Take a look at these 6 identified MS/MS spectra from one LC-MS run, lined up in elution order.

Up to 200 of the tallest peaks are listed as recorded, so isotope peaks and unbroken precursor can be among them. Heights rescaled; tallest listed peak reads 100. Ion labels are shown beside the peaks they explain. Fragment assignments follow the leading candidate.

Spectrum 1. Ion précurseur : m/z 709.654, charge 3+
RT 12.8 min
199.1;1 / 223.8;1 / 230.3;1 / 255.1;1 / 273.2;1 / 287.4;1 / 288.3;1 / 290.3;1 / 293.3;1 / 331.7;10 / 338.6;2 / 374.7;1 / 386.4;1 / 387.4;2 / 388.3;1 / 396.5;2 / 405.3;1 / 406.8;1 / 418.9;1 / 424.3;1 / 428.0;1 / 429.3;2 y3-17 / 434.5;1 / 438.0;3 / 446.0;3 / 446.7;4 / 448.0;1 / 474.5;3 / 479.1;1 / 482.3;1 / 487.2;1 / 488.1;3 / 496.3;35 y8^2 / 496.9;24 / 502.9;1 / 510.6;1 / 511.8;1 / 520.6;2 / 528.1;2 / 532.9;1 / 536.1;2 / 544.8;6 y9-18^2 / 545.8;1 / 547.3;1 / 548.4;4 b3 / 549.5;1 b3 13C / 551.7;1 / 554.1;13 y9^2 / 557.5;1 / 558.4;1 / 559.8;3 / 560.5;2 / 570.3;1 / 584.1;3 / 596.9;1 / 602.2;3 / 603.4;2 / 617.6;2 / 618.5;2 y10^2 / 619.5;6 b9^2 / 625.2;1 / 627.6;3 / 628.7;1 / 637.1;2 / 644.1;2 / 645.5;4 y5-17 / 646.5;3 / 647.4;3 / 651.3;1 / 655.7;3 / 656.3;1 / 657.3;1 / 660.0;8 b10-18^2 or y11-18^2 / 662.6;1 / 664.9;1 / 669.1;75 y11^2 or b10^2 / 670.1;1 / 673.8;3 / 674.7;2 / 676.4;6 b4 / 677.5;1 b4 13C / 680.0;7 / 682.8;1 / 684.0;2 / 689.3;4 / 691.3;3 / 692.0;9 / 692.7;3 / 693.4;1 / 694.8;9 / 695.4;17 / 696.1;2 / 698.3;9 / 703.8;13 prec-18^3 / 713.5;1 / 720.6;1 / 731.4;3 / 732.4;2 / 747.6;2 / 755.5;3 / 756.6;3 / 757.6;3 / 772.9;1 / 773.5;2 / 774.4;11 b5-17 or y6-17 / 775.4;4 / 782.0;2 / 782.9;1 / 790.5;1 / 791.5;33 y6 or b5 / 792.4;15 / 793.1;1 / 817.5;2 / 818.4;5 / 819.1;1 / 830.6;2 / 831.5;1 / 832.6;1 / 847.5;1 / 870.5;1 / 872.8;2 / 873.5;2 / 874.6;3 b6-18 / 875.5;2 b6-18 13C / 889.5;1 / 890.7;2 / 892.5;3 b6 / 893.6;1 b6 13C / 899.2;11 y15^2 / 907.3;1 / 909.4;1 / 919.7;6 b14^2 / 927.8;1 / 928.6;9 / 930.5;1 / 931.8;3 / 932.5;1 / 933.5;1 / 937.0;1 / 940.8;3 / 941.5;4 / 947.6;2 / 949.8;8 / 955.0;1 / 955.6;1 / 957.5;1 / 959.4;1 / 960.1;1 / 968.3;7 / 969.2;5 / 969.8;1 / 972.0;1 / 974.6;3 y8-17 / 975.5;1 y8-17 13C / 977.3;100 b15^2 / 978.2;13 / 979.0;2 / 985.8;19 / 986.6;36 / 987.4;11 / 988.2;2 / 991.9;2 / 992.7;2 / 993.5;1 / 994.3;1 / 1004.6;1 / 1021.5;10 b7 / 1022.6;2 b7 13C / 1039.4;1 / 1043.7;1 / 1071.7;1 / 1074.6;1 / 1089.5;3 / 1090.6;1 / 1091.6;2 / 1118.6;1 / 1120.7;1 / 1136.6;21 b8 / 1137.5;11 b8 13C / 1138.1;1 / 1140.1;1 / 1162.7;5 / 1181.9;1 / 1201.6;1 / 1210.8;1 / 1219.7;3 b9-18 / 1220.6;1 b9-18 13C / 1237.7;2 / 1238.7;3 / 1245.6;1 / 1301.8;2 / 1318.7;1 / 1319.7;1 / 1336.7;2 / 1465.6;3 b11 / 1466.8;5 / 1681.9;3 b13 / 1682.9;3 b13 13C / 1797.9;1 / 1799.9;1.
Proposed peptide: [+229.1629]-TGC[+57.0215]QDTEDTVESERDR (0.99)
Molecular formula: C79[13C]4H136N25[15N]O37S
Share of listed intensity explained: 47%
Cleavages seen: 11 of 15
Measured neutral mass: 2125.940 Da

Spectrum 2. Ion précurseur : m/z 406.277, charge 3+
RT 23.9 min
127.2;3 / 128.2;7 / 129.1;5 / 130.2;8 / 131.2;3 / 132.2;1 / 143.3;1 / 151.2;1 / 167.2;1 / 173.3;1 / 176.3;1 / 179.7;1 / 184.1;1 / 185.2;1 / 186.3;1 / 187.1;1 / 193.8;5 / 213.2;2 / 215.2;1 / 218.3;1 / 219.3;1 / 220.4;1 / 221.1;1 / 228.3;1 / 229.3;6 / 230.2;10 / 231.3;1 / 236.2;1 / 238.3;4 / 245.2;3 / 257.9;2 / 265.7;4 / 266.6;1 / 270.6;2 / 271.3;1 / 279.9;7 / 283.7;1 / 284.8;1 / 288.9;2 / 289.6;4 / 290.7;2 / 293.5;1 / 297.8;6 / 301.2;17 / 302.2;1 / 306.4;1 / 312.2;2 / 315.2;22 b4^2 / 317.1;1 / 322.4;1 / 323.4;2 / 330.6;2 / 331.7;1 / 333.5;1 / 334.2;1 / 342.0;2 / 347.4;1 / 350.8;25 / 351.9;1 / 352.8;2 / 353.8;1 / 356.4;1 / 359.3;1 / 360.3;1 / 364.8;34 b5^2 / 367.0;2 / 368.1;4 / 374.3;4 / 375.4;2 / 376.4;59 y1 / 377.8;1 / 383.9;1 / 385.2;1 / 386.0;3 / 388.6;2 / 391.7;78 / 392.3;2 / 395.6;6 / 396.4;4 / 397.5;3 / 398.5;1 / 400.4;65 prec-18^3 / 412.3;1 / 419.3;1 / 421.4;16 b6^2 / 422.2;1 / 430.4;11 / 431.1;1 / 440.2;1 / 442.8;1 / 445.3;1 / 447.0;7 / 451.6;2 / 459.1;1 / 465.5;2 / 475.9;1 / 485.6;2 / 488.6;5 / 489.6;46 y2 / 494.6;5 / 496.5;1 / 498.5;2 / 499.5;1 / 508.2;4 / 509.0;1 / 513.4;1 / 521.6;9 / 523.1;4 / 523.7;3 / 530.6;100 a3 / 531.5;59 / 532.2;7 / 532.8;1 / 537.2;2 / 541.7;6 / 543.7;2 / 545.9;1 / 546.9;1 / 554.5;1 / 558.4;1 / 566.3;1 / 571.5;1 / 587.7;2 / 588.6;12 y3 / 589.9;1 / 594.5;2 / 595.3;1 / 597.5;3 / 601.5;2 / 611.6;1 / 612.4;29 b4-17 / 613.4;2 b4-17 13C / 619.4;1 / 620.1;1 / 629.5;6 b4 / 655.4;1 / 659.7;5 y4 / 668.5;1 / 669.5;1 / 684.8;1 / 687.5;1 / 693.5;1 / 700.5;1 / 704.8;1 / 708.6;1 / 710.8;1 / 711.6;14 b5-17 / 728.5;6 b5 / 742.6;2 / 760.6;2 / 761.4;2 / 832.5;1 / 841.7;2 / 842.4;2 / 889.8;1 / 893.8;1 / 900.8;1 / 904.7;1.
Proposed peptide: [+229.1629]-RATAVIK[+229.1629] (0.99)
Molecular formula: C49[13C]8H103N13[15N]2O13
Share of listed intensity explained: 47%
Cleavages seen: 4 of 6
Measured neutral mass: 1215.809 Da

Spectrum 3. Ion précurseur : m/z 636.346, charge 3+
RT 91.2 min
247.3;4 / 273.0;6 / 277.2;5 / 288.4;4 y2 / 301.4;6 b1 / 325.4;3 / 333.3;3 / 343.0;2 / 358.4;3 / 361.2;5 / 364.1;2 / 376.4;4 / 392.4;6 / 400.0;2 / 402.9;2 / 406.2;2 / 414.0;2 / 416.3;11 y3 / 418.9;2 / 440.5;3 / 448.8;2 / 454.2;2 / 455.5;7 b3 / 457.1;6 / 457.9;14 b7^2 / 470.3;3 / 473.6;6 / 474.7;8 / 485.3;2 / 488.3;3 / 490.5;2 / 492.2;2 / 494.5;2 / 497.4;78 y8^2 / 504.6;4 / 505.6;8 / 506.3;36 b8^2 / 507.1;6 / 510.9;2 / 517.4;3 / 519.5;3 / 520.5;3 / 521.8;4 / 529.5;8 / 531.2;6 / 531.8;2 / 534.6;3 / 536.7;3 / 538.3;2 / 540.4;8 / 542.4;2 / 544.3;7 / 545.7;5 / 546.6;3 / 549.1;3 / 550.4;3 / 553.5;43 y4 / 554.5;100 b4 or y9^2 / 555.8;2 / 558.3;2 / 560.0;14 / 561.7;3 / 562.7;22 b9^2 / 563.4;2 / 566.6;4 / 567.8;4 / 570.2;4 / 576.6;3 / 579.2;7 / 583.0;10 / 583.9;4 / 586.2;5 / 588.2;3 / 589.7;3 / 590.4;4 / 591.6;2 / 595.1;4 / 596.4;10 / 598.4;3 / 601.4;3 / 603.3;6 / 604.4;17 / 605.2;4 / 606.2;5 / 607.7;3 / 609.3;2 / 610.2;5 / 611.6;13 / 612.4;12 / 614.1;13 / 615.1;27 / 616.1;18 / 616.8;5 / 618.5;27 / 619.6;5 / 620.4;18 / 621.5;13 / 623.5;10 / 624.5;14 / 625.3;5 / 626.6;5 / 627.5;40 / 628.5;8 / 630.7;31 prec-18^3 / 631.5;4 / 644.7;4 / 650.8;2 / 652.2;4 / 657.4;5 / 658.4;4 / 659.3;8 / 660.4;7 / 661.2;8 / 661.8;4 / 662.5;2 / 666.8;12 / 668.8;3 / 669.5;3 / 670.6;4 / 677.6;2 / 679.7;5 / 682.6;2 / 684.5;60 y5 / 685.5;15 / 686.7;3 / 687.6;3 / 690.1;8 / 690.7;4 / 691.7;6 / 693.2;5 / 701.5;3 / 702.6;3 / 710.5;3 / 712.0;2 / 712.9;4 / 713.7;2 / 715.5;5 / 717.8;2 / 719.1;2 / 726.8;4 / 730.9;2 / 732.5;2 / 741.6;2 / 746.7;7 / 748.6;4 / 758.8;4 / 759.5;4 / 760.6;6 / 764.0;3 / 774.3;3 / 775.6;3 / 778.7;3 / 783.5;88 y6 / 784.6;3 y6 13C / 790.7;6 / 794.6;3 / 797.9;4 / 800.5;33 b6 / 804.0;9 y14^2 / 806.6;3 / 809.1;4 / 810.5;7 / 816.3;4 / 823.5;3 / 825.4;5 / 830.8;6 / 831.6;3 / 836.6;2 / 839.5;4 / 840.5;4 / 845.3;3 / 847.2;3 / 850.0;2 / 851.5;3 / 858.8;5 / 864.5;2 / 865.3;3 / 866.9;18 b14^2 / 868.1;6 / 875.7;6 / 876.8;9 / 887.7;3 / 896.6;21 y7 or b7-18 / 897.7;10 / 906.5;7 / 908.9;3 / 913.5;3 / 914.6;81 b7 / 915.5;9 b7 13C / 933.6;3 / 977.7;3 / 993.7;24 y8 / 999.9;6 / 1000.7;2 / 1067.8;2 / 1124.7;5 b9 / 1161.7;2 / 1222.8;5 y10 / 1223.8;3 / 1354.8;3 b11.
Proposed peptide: [+229.1629]-APGVMDNPLVMHQLR (0.99)
Molecular formula: C80[13C]4H140N23[15N]O22S2
Share of listed intensity explained: 44%
Cleavages seen: 12 of 14
Measured neutral mass: 1906.016 Da

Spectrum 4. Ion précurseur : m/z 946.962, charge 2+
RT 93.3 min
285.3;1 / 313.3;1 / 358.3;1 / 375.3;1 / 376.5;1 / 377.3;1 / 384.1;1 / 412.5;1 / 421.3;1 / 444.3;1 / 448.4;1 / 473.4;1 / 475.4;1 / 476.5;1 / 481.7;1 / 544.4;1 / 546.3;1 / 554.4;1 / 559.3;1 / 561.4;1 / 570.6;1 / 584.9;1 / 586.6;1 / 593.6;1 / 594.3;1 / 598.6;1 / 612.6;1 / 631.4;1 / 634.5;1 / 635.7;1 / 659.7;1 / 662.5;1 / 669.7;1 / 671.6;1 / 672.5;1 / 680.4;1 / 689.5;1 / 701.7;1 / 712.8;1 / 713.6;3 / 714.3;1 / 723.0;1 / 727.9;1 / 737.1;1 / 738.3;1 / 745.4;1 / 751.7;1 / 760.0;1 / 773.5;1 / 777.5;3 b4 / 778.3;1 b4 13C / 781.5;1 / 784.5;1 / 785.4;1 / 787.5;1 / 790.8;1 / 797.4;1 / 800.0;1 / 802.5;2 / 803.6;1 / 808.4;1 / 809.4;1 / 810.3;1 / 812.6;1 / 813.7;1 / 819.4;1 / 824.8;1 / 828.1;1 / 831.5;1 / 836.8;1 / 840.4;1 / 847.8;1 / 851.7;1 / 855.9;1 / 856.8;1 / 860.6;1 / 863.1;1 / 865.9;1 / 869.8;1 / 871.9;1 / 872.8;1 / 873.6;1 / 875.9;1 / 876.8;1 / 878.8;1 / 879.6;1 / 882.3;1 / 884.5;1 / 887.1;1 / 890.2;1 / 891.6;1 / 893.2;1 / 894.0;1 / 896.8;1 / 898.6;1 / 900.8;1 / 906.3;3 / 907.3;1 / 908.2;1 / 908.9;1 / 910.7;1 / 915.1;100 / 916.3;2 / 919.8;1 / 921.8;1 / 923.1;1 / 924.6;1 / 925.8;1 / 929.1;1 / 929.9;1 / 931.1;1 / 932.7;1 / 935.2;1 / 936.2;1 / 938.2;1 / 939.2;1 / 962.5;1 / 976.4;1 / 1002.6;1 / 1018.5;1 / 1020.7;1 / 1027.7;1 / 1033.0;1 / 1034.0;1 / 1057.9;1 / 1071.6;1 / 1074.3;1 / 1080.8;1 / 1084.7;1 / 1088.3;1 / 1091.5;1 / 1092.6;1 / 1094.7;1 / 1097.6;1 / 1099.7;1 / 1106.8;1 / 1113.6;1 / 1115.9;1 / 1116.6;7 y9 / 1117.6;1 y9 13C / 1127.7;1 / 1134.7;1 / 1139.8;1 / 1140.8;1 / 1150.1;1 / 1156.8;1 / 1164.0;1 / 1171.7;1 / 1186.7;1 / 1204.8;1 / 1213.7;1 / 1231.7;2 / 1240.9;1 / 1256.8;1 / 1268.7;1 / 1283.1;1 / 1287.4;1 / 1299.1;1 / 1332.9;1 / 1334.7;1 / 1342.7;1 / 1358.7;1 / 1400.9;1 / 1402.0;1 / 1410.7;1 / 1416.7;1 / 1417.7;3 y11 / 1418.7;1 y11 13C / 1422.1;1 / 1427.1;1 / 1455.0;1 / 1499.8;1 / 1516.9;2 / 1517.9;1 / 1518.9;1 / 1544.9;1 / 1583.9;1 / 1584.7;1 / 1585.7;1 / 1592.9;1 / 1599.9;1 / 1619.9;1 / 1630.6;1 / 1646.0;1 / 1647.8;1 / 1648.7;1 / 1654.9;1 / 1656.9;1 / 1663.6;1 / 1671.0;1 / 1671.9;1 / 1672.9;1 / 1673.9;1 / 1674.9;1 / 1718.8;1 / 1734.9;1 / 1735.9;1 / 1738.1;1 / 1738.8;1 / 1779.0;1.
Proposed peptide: [+229.1629]-M[+15.9949]VWDNAEIQWEAR (0.90)
Molecular formula: C81[13C]4H126N21[15N]O25S
Share of listed intensity explained: 8%
Cleavages seen: 2 of 12
Measured neutral mass: 1891.909 Da

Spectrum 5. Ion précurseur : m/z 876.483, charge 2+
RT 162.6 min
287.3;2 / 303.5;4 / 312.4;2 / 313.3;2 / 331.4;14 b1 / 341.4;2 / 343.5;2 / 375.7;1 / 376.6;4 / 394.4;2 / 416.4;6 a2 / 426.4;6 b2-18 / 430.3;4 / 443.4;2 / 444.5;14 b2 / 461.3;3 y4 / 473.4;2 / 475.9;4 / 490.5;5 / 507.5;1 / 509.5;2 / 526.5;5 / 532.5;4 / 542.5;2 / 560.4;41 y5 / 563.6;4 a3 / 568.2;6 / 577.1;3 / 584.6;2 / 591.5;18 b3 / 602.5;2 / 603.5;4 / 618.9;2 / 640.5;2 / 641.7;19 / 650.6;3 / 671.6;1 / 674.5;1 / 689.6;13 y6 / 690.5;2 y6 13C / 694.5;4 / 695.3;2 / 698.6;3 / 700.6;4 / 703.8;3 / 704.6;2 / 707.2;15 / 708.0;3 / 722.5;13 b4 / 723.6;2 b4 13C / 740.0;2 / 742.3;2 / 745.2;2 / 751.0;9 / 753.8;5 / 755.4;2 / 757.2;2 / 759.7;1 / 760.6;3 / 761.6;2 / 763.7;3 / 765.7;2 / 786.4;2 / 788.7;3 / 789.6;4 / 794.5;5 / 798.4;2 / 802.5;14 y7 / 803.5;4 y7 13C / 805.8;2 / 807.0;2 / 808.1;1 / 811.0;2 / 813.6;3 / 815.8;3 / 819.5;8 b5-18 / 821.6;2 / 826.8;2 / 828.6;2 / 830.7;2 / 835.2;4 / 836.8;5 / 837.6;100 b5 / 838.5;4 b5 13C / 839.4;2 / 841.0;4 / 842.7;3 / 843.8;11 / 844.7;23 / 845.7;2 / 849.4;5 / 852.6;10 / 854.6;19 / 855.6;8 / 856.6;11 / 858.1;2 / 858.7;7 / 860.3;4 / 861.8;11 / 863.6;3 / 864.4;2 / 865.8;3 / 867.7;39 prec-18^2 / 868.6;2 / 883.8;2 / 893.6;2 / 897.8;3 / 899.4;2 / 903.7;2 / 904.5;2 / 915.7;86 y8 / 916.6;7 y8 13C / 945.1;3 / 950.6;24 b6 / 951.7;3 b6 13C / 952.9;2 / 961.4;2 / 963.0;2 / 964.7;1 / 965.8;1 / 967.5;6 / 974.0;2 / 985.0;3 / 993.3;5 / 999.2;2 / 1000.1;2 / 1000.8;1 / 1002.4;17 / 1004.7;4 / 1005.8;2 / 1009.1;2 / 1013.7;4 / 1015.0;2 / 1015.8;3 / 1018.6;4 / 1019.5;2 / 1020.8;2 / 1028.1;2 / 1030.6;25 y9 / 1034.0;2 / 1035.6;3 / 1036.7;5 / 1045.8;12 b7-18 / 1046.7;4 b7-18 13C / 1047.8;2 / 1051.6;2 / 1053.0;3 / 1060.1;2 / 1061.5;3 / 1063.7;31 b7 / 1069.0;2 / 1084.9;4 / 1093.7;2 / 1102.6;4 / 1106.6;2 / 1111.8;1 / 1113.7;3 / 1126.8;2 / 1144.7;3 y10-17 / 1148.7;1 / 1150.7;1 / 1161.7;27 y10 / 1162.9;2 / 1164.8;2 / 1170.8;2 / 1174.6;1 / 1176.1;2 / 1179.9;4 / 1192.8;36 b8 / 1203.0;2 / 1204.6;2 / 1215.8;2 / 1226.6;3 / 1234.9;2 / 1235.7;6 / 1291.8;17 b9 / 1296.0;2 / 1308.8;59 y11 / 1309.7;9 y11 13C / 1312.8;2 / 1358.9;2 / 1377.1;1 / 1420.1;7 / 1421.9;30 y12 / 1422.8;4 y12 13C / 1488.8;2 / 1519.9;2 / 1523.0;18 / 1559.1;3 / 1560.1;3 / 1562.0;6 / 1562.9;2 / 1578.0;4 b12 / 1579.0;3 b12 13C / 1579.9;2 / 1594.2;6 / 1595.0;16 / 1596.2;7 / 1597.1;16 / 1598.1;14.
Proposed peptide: [+229.1629]-TIFMDLIEVQSAR (0.99)
Molecular formula: C75[13C]4H131N18[15N]O23S
Share of listed intensity explained: 53%
Cleavages seen: 10 of 12
Measured neutral mass: 1750.951 Da

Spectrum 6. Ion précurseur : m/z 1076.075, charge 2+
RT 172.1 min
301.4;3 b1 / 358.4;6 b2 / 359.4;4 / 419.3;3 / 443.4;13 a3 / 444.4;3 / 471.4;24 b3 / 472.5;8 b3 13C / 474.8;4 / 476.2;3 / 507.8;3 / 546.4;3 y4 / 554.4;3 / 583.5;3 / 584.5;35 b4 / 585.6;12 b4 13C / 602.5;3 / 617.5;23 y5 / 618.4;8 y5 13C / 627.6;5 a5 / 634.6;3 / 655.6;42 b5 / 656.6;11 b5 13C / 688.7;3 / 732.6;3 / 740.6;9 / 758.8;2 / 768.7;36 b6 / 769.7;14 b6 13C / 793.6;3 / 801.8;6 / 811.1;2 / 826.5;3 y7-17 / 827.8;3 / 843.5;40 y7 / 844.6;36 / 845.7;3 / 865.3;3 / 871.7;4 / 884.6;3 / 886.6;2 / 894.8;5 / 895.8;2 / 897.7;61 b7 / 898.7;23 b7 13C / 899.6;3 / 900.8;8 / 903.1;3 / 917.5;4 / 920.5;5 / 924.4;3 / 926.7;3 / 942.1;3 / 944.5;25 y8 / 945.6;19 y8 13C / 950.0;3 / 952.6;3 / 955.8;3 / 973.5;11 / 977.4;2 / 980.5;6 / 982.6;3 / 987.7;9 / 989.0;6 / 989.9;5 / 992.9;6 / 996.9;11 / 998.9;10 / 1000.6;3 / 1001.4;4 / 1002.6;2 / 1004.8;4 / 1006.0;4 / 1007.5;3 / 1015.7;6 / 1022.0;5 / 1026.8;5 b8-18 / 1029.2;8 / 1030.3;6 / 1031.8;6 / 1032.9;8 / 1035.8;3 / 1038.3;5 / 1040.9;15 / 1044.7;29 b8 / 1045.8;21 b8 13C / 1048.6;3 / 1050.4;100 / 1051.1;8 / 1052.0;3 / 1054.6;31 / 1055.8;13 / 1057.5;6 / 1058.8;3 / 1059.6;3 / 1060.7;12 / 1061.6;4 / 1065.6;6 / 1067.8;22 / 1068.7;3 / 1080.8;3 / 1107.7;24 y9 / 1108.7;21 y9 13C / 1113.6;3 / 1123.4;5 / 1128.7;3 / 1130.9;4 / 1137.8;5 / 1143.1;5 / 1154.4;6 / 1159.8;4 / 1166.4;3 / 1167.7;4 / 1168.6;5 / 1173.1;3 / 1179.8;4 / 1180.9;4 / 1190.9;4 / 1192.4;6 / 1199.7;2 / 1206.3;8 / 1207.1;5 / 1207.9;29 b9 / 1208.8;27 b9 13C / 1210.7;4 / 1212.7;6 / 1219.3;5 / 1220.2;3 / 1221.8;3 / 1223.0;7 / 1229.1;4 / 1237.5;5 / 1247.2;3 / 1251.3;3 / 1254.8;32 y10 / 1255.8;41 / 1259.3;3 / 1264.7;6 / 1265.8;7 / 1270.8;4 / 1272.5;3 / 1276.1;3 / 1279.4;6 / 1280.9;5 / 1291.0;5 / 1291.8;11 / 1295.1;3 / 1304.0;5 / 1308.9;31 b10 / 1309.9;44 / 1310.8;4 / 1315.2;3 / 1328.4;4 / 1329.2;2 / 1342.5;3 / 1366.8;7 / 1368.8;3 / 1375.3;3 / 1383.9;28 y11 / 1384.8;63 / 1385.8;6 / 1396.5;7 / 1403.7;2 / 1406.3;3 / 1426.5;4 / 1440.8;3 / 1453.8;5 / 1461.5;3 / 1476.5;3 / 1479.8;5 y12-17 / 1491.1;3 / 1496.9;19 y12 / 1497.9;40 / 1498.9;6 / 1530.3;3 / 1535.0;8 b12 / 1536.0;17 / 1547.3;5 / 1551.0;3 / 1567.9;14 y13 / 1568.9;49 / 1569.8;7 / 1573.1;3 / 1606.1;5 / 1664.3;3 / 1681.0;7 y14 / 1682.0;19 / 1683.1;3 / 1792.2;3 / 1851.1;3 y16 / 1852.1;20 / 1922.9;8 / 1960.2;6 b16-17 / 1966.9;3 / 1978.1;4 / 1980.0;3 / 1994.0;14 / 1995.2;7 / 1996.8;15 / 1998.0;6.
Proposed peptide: [+229.1629]-AGLLALEFYTPEAANWR (0.99)
Molecular formula: C98[13C]4H152N23[15N]O27
Share of listed intensity explained: 38%
Cleavages seen: 12 of 16
Measured neutral mass: 2150.135 Da

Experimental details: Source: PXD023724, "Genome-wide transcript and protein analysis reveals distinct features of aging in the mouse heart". Biological source: Mus musculus. Recorded for this sample: strain: Diversity Outbred; material: heart; mixed in run: 10 mice of ages 6, 12 and 18 months, both sexes. The digestion used trypsin. Acquisition details: instrument Orbitrap Fusion, fragmentation CID. Expect fragment mass errors of up to 0.5 m/z.